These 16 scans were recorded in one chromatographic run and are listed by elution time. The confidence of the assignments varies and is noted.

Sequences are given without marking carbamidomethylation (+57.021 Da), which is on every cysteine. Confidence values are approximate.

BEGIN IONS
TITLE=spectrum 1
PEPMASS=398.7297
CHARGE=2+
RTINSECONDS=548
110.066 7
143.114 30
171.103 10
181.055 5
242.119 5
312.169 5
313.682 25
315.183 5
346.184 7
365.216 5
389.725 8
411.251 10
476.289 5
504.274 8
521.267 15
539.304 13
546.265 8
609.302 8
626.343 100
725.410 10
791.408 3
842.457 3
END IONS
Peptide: AVSQVHR (confidence 0.99)
Precursor error: +12.2 ppm
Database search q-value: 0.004
Neutral mass: 795.445 Da
Fragment annotation: 143.114 is a2, 312.169 is y2, 313.682 is y5++, 389.725 is p-H2O++, 411.251 is y3, 539.304 is y4, 609.302 is y5-NH3, 626.343 is y5, 725.410 is y6

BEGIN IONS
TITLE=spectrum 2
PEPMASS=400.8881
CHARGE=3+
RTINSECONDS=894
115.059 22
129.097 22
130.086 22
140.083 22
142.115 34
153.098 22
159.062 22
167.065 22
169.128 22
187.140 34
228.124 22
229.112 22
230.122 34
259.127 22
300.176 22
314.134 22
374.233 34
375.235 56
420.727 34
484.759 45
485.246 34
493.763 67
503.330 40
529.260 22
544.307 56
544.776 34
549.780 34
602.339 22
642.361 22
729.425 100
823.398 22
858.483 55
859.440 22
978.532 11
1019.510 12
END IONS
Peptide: no confident match
Neutral mass: 1199.642 Da

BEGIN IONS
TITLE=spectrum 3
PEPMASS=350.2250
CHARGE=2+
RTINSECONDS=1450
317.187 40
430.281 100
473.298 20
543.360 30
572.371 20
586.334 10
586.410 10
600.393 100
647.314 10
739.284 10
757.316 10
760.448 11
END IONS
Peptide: VGLIAAR (confidence 0.95)
Precursor error: -12.1 ppm
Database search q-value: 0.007
Neutral mass: 698.435 Da
Fragment annotation: 317.187 is y3, 430.281 is y4, 543.360 is y5, 600.393 is y6

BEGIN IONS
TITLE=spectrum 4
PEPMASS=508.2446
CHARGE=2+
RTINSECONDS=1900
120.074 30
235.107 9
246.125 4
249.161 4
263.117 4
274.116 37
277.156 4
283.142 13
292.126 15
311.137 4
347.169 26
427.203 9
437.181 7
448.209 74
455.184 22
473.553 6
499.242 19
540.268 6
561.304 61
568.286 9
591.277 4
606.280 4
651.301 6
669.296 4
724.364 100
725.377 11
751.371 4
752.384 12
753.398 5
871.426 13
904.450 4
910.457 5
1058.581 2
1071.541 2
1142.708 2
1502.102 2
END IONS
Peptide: GSFYITGDR (confidence 0.99)
Precursor error: -2.4 ppm
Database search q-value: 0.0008
Neutral mass: 1014.475 Da
Fragment annotation: 235.107 is internal SF, 249.161 is internal YI-CO, 274.116 is b3-H2O, 277.156 is internal YI, 283.142 is internal FY-CO, 292.126 is b3, 311.137 is internal FY, 347.169 is y3, 427.203 is y7-H2O++, 437.181 is b4-H2O, 448.209 is y4, 455.184 is b4, 499.242 is p-H2O++, 561.304 is y5, 568.286 is b5, 651.301 is b6-H2O, 724.364 is y6, 725.377 is y6 iso1, 871.426 is y7

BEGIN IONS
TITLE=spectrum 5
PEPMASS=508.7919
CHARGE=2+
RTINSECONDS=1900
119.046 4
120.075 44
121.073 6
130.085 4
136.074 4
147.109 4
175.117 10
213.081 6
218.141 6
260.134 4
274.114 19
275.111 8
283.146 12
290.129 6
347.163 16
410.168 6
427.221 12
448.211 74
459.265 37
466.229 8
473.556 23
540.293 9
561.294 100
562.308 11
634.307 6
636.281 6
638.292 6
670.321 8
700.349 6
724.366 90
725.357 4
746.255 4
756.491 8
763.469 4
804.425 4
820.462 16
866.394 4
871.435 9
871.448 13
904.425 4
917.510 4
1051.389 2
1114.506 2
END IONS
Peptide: no peptide assigned
Neutral mass: 1015.569 Da
A peptide near this m/z would explain some peaks: GSFYITGDR, 2+, precursor 508.24. Ions: 175.117 is y1, 347.163 is y3, 448.211 is y4, 561.294 is y5, 724.366 is y6, 871.435 is y7

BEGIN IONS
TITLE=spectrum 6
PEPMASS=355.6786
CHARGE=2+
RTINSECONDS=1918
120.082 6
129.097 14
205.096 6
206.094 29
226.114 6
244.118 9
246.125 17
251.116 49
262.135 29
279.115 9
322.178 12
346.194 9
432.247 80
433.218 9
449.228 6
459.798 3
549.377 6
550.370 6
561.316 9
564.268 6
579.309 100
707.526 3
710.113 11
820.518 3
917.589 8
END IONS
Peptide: no confident match
Neutral mass: 709.343 Da

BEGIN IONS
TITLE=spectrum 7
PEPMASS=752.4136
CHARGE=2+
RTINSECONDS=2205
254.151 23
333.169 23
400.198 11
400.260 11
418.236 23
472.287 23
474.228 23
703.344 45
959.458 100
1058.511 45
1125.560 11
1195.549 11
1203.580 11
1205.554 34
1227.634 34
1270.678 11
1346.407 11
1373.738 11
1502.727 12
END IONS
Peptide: no reliable match
Neutral mass: 1502.813 Da

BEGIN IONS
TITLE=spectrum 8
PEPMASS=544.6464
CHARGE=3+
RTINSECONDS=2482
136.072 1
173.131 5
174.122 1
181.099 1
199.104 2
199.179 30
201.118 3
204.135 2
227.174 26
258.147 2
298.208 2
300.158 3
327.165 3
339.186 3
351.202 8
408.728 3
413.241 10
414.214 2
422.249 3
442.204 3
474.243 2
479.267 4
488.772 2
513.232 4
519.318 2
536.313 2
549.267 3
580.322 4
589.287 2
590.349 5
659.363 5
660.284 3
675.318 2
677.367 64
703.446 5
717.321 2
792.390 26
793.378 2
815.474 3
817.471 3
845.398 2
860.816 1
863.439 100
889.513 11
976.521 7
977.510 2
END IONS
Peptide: none found
Neutral mass: 1630.917 Da

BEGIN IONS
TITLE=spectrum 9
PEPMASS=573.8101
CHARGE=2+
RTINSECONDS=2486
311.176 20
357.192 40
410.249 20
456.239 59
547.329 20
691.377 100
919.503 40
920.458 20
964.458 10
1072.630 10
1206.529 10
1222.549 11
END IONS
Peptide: not identified
Neutral mass: 1145.606 Da

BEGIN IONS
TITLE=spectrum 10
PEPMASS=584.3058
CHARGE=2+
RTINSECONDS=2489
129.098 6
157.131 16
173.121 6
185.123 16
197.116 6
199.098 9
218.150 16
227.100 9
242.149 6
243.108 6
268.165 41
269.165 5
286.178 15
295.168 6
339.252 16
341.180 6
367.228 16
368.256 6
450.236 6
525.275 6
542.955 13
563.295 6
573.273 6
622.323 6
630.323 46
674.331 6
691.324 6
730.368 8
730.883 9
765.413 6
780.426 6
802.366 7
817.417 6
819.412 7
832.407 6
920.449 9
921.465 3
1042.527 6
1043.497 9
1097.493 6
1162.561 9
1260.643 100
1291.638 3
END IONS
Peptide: not identified
Neutral mass: 1166.597 Da

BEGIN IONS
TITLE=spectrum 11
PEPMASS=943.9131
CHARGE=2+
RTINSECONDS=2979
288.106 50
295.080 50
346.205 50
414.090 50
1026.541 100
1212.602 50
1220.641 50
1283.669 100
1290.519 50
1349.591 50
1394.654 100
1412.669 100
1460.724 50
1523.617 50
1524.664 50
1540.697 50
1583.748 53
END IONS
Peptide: WCQEAGEGVTFEFAQK (confidence 0.90)
Precursor error: -10.0 ppm
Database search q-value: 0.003
Neutral mass: 1885.812 Da
Fragment annotation: 346.205 is y3, 1026.541 is y9, 1212.602 is y11, 1283.669 is y12, 1394.654 is y13-H2O, 1412.669 is y13, 1523.617 is b13-H2O, 1524.664 is b13-NH3, 1540.697 is y14

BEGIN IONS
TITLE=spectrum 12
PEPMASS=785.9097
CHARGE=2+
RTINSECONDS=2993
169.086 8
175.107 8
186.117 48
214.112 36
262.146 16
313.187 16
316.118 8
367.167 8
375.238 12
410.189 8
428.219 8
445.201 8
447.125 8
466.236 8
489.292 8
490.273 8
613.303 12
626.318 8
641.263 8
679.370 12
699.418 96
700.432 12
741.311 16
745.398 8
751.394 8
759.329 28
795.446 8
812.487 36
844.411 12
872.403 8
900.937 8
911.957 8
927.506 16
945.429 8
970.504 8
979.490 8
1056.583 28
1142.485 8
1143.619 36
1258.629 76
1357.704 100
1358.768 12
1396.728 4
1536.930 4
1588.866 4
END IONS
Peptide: unassigned
Neutral mass: 1569.805 Da

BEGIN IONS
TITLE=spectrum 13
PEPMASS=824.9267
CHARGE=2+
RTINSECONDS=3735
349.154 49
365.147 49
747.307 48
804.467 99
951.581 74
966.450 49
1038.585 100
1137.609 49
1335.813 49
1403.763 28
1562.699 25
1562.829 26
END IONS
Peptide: YSNFVSFPLYLNGK (confidence 0.90)
Precursor error: +5.5 ppm
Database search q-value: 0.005
Neutral mass: 1647.839 Da
Fragment annotation: 349.154 is internal SNF, 365.147 is b3, 804.467 is y7, 1038.585 is y9, 1137.609 is y10

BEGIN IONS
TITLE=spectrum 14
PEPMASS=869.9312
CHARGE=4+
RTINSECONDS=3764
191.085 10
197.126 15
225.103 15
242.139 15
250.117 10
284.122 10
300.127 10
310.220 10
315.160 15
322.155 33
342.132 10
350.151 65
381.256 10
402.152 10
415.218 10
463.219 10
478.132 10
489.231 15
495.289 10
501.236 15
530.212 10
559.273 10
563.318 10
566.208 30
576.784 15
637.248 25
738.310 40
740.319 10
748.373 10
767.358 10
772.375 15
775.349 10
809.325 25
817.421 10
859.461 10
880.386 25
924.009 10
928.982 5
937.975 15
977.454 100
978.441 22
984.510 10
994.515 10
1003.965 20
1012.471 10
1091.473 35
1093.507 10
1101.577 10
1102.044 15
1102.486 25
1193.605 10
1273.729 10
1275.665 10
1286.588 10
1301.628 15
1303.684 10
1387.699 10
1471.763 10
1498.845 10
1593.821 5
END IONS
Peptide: YWLQNPGELQRPSFSAMPVLANPAATAACCR (confidence 0.90)
Precursor error: +10.6 ppm
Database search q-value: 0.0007
Neutral mass: 3475.696 Da
Fragment annotation: 197.126 is internal PV, 284.122 is internal PGE, 310.220 is internal PVL, 322.155 is a2, 350.151 is b2, 381.256 is internal PVLA, 463.219 is b3, 489.231 is y9++, 495.289 is internal PVLAN, 566.208 is y4, 637.248 is y5, 738.310 is y6, 809.325 is y7, 880.386 is y8, 928.982 is b16-H2O++, 937.975 is b16++, 977.454 is y9, 978.441 is y9 iso1, 994.515 is b17-H2O++, 1091.473 is y10, 1101.577 is b9, 1193.605 is b21++, 1471.763 is y14

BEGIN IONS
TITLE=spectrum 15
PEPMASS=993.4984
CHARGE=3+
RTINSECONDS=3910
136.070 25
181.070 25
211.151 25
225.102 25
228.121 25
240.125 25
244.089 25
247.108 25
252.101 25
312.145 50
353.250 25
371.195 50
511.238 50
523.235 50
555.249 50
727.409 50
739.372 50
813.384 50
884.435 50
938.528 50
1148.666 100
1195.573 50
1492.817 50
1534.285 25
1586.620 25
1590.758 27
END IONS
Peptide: no peptide assigned
Neutral mass: 2977.473 Da

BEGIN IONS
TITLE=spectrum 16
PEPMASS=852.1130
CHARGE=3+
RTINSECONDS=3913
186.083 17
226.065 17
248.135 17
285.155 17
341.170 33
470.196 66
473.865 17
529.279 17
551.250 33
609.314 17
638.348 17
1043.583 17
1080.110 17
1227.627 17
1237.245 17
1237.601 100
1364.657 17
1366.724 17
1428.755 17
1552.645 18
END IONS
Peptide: no confident match
Neutral mass: 2553.317 Da

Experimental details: The protease here was trypsin.